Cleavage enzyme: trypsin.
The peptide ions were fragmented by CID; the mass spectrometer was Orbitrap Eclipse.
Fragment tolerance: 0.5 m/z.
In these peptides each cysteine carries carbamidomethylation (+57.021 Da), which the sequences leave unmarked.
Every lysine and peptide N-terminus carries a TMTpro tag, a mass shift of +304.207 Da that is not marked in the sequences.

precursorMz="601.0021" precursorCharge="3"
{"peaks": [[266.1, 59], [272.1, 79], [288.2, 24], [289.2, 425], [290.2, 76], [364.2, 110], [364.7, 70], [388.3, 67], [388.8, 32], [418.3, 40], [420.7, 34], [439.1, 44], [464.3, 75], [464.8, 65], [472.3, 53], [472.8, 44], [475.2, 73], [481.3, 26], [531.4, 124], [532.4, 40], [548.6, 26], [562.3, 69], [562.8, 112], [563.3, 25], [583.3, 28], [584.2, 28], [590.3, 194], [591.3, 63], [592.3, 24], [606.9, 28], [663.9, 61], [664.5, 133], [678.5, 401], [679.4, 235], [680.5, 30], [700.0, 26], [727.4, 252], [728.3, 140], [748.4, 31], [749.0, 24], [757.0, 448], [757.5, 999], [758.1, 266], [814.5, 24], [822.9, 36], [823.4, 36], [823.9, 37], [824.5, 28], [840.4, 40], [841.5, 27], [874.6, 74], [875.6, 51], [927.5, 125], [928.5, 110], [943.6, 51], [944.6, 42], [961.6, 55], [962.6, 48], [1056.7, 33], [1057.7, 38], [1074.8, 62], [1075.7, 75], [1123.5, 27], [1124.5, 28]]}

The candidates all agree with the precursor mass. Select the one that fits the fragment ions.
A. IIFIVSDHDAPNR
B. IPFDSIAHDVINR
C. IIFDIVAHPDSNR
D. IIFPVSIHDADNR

D, which is IIFPVSIHDADNR. Number of matched b and y ions: 8 for A, 5 for B, 8 for C and 19 for D.

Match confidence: 99%
Fragment annotation:
  289.2 y2
  364.2 y6 2+
  418.3 b1
  420.7 y7 2+
  464.3 y8 2+
  475.2 y4
  481.3 b6 2+
  531.4 b2
  532.4 b2 iso1
  562.8 y10 2+
  590.3 y5
  591.3 y5 iso1
  678.5 b3
  679.4 b3 iso1
  727.4 y6
  728.3 y6 iso1
  757.0 b11 2+
  840.4 y7
  841.5 y7 iso1
  874.6 b5
  875.6 b5 iso1
  927.5 y8
  943.6 b6-H2O
  961.6 b6
  1056.7 b7-H2O
  1074.8 b7
  1123.5 y10